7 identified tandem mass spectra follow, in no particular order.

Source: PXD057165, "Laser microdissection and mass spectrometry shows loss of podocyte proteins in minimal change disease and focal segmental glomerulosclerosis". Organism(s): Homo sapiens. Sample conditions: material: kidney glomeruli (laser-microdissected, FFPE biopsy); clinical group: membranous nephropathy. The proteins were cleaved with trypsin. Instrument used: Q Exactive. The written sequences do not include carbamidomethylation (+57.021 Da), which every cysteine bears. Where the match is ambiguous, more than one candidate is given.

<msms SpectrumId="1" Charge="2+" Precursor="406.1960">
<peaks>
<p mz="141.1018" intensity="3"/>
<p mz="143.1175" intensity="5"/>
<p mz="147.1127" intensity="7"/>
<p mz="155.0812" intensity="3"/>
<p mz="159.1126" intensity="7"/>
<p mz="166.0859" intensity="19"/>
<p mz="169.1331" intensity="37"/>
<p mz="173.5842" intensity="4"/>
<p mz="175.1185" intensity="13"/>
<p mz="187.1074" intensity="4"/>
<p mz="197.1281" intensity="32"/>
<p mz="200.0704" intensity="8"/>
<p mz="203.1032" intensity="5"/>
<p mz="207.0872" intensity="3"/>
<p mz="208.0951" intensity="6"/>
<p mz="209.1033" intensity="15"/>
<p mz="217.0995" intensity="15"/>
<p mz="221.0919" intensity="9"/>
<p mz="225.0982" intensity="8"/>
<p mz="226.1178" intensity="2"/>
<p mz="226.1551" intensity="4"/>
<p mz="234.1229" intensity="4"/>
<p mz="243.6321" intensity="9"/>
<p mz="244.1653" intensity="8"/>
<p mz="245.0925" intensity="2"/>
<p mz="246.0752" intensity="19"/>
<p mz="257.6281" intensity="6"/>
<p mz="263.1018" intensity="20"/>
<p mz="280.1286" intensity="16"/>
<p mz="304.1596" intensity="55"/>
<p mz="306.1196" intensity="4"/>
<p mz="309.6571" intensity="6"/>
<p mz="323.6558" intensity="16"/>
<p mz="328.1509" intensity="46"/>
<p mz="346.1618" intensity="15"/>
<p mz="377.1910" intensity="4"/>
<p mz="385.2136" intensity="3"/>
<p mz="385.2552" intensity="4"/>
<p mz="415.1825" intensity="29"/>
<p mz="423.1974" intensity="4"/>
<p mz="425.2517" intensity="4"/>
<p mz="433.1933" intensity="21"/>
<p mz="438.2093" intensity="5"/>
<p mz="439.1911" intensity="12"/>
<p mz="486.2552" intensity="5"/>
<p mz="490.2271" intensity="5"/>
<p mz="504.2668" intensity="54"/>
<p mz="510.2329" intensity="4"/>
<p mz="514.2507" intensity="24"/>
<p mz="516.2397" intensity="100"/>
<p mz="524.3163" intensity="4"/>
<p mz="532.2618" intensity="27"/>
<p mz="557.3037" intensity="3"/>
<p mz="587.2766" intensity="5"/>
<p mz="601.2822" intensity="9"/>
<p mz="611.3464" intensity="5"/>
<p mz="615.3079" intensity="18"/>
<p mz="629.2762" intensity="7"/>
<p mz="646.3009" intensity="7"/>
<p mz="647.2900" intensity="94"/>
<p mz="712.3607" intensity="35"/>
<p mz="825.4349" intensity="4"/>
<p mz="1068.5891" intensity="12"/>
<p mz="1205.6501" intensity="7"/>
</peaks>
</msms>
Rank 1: HAHSVNF - high, 99%
Bond coverage: 5 of 6
Measured neutral mass: 810.377 Da
Order taken from the database: H1-A2
Annotated peaks: 166.0859 = y(1), 208.0951 = b(4)-H2O 2+, 209.1033 = b(2), 217.0995 = b(4) 2+, 257.6281 = b(5)-H2O 2+, 263.1018 = y(2)-NH3, 280.1286 = y(2), 323.6558 = b(6) 2+, 328.1509 = b(3)-H2O, 346.1618 = b(3), 415.1825 = b(4)-H2O, 433.1933 = b(4), 438.2093 = internal HSVN, 504.2668 = a(5), 514.2507 = b(5)-H2O, 532.2618 = b(5), 629.2762 = b(6)-NH3, 646.3009 = b(6)

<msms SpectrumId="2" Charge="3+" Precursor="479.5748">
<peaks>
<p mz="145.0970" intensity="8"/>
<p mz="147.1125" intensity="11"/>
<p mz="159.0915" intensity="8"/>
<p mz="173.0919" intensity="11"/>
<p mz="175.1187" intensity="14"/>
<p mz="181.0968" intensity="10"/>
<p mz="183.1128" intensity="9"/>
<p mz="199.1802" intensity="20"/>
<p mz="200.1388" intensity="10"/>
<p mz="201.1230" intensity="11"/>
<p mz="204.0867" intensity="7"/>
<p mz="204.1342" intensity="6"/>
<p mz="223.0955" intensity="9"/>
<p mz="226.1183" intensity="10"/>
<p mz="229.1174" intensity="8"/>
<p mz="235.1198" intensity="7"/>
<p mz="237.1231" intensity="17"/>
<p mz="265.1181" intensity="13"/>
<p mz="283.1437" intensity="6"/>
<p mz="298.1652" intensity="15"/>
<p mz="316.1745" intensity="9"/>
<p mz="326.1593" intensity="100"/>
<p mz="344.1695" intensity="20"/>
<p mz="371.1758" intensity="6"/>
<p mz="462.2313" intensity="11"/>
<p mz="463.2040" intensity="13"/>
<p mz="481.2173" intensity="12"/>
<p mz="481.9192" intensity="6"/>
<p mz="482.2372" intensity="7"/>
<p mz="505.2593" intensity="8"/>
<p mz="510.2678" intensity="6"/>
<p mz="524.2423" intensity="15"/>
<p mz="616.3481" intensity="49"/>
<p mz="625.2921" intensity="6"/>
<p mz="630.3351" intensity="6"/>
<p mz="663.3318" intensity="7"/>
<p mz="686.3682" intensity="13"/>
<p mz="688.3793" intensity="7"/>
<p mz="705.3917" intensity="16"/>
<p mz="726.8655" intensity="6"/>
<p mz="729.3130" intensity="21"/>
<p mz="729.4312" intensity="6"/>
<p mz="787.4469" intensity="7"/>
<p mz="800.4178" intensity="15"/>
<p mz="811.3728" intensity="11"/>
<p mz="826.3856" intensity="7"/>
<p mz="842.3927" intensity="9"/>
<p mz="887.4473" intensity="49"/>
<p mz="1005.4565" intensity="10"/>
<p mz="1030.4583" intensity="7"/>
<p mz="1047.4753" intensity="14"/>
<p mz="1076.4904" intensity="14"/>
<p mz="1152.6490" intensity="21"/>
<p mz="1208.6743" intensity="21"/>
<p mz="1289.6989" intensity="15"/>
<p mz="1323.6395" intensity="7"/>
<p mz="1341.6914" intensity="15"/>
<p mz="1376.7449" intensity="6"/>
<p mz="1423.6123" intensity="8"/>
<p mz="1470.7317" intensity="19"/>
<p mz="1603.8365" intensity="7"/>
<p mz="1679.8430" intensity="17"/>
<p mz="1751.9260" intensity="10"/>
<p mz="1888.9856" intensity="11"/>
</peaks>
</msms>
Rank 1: LLYCSNGGHFLR - high, 99%
Bond coverage: 6 of 11
Measured neutral mass: 1435.703 Da
Order taken from the database: L2-Y3, G7-L11
Annotated peaks: 175.1187 = y(1), 199.1802 = a(2), 524.2423 = y(9) 2+, 686.3682 = y(6), 800.4178 = y(7), 887.4473 = y(8), 1030.4583 = y(9)-NH3, 1047.4753 = y(9), 1323.6395 = y(11)

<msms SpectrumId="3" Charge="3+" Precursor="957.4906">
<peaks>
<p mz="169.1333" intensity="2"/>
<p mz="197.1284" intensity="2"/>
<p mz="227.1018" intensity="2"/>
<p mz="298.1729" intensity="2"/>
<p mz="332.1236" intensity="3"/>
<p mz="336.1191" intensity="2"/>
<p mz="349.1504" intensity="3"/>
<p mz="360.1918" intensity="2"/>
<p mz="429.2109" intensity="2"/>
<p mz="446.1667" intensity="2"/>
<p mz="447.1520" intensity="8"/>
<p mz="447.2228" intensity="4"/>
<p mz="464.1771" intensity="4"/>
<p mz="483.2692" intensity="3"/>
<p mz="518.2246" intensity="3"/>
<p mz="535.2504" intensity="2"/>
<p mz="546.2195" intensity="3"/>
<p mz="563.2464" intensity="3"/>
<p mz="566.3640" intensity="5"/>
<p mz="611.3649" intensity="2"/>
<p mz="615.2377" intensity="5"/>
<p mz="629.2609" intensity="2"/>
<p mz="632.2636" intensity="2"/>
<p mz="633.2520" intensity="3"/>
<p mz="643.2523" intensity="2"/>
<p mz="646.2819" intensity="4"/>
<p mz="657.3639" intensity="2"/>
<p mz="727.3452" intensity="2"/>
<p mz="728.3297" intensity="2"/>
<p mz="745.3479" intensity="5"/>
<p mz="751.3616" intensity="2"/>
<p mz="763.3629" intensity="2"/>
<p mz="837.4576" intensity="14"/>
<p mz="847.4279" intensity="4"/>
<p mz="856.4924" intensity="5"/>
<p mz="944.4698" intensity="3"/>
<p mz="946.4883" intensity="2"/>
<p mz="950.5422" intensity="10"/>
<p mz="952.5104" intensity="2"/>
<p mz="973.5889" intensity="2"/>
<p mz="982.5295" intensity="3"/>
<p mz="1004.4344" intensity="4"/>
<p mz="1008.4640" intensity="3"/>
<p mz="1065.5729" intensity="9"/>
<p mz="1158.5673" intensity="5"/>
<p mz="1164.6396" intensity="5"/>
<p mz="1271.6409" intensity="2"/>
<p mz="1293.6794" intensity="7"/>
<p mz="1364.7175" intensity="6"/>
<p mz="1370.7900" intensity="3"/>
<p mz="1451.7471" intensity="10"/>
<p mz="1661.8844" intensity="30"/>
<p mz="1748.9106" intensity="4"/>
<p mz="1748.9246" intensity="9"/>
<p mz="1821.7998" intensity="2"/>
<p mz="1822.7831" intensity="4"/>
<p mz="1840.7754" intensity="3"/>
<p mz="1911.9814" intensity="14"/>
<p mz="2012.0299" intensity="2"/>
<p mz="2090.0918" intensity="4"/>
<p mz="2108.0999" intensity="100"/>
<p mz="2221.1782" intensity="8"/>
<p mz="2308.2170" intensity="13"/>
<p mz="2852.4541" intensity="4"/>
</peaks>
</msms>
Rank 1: QGYDVSIPVYSPLSAEVDLPEKGPGPR - high, 99%
Bond coverage: 18 of 26
Measured neutral mass: 2869.450 Da
Order taken from the database: Q1-Y3, P8-V9, P12-L13, P20-E21, G23-P24, G25-R27
Annotated peaks: 169.1333 = internal PV-CO, 197.1284 = internal PV, 227.1018 = internal PE, 332.1236 = b(3)-NH3, 336.1191 = internal GYD, 349.1504 = b(3), 360.1918 = internal PVY, 446.1667 = b(4)-H2O, 447.1520 = b(4)-NH3, 447.2228 = internal PVYS, 464.1771 = b(4), 483.2692 = y(5), 535.2504 = a(5), 546.2195 = b(5)-NH3, 563.2464 = b(5), 611.3649 = y(6), 632.2636 = b(6)-H2O, 633.2520 = b(6)-NH3, 657.3639 = internal PVYSPL, 745.3479 = b(7)-H2O, 763.3629 = b(7), 837.4576 = y(8), 950.5422 = y(9), 1065.5729 = y(10), 1164.6396 = y(11), 1271.6409 = b(24) 2+, 1293.6794 = y(12), 1364.7175 = y(13), 1451.7471 = y(14), 1661.8844 = y(16), 1748.9246 = y(17), 1911.9814 = y(18), 2090.0918 = y(20)-H2O, 2108.0999 = y(20), 2221.1782 = y(21), 2308.2170 = y(22)

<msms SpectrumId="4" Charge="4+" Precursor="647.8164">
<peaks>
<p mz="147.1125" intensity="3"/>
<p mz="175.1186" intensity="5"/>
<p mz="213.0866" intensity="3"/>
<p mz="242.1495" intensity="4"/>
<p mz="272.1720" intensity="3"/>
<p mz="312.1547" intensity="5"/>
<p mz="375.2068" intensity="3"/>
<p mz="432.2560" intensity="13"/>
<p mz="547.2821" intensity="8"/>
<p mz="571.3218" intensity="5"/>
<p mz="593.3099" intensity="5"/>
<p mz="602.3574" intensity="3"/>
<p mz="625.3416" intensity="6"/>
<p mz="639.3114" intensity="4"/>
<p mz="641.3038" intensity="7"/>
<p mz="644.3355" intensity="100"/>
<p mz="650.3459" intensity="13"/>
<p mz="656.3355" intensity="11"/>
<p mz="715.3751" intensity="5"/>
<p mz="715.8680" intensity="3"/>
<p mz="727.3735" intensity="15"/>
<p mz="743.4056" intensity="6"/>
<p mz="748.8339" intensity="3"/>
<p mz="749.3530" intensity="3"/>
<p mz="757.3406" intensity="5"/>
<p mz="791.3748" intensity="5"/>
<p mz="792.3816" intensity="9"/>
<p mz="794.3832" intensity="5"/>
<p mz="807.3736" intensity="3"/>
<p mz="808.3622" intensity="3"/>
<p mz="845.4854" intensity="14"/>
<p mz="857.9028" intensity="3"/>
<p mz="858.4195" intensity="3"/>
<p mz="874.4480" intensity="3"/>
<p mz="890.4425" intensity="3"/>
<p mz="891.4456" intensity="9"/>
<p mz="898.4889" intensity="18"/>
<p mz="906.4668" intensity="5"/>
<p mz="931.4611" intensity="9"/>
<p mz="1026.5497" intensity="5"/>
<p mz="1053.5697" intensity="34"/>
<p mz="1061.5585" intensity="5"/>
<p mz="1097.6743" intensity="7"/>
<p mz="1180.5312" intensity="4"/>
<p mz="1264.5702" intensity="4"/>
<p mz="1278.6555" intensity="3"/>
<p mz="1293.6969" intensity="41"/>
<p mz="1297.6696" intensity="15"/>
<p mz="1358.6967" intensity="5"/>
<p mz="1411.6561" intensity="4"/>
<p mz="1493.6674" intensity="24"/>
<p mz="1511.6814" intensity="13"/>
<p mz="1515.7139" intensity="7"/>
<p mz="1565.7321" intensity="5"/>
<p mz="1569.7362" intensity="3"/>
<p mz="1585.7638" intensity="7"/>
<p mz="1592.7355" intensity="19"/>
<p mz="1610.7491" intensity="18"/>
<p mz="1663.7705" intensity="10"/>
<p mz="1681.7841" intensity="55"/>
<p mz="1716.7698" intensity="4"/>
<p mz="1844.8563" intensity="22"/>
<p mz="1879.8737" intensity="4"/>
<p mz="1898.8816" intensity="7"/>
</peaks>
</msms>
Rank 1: RLEQEAFGAADSEGTGAPSWRPQK - fairly high, 90%
Bond coverage: 8 of 23
Measured neutral mass: 2587.236 Da
Order taken from the database: R1-E5, D11-T15, G16-A17, P18-Q23
Annotated peaks: 147.1125 = y(1), 639.3114 = b(5)-NH3, 656.3355 = b(5), 727.3735 = b(6), 749.3530 = y(14)-H2O 2+, 857.9028 = y(17) 2+, 874.4480 = b(7), 898.4889 = y(7), 931.4611 = b(8), 1026.5497 = y(9), 1515.7139 = y(14), 1569.7362 = y(15)-NH3, 1844.8563 = y(18)-NH3

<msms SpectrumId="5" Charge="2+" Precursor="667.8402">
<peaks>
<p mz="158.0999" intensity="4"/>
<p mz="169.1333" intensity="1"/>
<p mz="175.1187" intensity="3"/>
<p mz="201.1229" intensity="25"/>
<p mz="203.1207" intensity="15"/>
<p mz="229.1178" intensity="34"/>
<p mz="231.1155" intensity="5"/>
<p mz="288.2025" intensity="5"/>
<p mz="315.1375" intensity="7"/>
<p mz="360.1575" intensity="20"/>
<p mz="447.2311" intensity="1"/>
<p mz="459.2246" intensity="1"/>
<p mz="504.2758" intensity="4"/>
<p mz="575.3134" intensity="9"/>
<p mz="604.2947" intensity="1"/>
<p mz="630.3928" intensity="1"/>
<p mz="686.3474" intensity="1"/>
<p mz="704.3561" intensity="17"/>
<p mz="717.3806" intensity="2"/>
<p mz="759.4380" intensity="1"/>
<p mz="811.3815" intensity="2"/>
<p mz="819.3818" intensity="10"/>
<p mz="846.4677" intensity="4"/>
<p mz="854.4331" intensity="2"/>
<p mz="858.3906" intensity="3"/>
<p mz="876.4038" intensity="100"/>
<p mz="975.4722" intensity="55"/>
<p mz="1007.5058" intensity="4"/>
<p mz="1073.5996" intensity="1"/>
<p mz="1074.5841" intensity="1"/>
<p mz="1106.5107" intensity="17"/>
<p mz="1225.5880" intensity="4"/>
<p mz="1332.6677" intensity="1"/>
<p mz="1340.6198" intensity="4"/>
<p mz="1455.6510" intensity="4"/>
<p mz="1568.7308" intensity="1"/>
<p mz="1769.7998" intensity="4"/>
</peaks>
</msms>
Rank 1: CTNLSEGVLSVR - fairly high, 90%
Bond coverage: 5 of 11
Measured neutral mass: 1333.666 Da
Order taken from the database: C1-T2, N3-L4, G7-V11
Annotated peaks: 175.1187 = y(1), 630.3928 = y(6), 759.4380 = y(7), 846.4677 = y(8), 1073.5996 = y(10)

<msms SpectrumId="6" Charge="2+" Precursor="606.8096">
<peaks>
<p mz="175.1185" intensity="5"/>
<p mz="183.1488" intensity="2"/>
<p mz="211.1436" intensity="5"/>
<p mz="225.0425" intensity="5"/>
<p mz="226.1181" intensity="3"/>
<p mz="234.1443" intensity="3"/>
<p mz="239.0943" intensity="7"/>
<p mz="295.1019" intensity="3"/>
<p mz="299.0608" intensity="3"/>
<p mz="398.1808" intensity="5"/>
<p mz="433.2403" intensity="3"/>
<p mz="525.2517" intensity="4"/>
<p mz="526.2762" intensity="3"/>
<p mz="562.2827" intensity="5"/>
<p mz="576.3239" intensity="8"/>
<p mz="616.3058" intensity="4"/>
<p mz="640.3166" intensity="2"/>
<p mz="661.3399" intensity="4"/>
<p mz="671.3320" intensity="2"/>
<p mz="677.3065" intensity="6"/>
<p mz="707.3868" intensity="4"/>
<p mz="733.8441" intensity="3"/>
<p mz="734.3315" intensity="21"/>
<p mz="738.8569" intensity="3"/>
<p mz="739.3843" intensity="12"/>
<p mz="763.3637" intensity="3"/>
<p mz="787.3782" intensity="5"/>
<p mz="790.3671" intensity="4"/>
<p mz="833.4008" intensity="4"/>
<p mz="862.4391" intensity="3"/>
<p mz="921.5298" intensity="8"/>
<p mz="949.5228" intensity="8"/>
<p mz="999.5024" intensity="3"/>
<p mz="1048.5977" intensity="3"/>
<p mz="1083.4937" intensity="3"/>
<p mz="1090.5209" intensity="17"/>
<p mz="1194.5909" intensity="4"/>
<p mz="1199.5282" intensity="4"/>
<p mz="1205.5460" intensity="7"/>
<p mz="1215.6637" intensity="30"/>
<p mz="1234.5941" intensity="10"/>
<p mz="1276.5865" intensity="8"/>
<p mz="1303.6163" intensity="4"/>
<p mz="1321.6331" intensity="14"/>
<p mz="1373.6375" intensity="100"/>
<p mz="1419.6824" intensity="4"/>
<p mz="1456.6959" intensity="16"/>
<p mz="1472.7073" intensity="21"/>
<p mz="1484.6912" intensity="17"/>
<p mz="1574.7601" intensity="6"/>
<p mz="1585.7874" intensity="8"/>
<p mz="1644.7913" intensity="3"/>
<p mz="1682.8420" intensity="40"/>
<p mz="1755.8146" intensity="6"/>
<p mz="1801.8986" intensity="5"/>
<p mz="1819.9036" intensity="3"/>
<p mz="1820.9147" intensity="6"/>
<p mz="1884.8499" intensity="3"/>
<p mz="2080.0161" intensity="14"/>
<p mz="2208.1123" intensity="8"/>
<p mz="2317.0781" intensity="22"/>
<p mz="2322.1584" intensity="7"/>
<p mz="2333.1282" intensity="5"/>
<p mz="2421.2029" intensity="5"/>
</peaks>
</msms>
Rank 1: VNHFVPEAGSR - fairly high, 90%
Bond coverage: 4 of 10
Measured neutral mass: 1211.605 Da
Order taken from the database: V1-N2, F4-V5, P6-S10
Annotated peaks: 175.1185 = y(1), 616.3058 = y(6), 862.4391 = y(8), 999.5024 = y(9)

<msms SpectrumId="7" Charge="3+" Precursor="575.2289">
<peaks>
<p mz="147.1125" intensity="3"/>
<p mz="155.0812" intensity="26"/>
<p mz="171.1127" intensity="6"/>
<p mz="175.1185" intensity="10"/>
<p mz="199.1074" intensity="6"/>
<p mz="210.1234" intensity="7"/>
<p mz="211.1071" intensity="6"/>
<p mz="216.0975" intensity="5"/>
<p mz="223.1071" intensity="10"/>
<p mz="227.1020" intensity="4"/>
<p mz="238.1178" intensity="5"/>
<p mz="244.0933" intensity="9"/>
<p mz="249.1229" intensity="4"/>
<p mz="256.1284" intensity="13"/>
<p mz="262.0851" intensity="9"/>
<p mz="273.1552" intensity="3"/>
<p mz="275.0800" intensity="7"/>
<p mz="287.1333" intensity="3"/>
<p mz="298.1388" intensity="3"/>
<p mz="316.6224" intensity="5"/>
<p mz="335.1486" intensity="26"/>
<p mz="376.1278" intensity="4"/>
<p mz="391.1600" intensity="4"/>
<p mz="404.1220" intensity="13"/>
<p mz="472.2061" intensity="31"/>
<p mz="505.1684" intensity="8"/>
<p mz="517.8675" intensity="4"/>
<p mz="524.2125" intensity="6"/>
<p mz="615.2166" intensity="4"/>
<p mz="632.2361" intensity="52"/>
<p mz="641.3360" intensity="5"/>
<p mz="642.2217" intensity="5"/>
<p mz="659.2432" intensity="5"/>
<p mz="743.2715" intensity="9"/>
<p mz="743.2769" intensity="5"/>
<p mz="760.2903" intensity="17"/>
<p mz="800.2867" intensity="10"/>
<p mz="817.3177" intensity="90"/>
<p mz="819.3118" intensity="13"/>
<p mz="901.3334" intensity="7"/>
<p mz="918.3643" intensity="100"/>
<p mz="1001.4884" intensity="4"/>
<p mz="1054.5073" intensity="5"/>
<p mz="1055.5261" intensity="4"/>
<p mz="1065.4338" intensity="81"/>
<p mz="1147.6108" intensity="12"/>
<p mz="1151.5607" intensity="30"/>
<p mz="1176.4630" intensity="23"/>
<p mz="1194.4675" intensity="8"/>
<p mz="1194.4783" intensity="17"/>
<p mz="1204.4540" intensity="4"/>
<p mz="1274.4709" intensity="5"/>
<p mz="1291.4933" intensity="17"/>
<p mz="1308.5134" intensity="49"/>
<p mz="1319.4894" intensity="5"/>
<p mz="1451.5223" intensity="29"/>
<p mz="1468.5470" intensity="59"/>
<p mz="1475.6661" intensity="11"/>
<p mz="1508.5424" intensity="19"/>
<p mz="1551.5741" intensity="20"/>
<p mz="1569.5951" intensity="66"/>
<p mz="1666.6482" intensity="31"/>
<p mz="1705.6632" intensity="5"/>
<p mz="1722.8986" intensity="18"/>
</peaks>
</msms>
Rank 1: GPTCNEFTGQCHCR - high, 99%
Bond coverage: 13 of 13
Measured neutral mass: 1722.665 Da
Order taken from the database: none
Annotated peaks: 155.0812 = b(2), 171.1127 = internal PT-CO, 175.1185 = y(1), 199.1074 = internal PT, 216.0975 = internal NE-CO, 238.1178 = b(3)-H2O, 244.0933 = internal NE, 249.1229 = internal FT, 256.1284 = b(3), 262.0851 = internal TC, 275.0800 = internal CN, 287.1333 = internal TGQ, 316.6224 = y(4) 2+, 335.1486 = y(2), 376.1278 = internal TCN, 391.1600 = internal NEF, 404.1220 = internal CNE, 472.2061 = y(3), 505.1684 = internal TCNE, 524.2125 = y(8)-H2O 2+, 615.2166 = y(4)-NH3, 632.2361 = y(4), 642.2217 = b(6)-NH3, 659.2432 = b(6), 743.2715 = y(5)-NH3, 760.2903 = y(5), 800.2867 = y(6)-NH3, 817.3177 = y(6), 901.3334 = y(7)-NH3, 918.3643 = y(7), 1065.4338 = y(8), 1176.4630 = y(9)-H2O, 1194.4783 = y(9), 1291.4933 = y(10)-NH3, 1308.5134 = y(10), 1451.5223 = y(11)-NH3, 1468.5470 = y(11), 1551.5741 = y(12)-H2O, 1569.5951 = y(12), 1666.6482 = y(13)